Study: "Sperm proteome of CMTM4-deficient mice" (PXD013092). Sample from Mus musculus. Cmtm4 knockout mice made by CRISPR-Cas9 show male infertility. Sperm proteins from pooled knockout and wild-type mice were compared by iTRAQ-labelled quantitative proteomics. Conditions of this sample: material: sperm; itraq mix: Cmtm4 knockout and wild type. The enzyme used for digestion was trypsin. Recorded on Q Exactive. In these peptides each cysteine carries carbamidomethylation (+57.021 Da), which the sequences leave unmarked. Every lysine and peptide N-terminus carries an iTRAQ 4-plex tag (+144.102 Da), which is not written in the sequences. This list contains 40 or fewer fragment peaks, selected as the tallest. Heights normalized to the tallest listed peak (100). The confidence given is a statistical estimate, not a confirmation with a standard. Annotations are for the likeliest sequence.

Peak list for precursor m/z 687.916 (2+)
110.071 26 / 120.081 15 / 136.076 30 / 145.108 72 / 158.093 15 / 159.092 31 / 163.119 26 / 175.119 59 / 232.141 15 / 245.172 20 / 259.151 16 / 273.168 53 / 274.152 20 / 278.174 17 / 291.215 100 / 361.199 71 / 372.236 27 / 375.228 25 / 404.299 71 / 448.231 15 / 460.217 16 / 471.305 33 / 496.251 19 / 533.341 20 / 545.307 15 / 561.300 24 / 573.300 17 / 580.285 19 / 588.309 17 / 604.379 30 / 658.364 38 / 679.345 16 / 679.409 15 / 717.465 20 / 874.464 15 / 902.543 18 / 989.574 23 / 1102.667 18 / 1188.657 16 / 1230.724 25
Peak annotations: 291.215 y1 +K; 404.299 y2 +L; 533.341 y3 +E; 604.379 y4 +A; 717.465 y5 +L; 902.543 y7 +GQ; 989.574 y8 +S; 1102.667 y9 +L; 273.168 b1 +Q; 658.364 b5; 245.172 a1; 145.108 tag ion
Proposed sequence: QLSGQLAELK
Conf.: 99%
Modifications: only the fixed ones | Elemental formula: C55[13C]6H107N15[15N]2O18 | Bonds covered: 8 of 9 | Source protein: Inositol 1,4,5-trisphosphate-gated calcium channel ITPR2 (Itpr2, Q9Z329) | Species: Mus musculus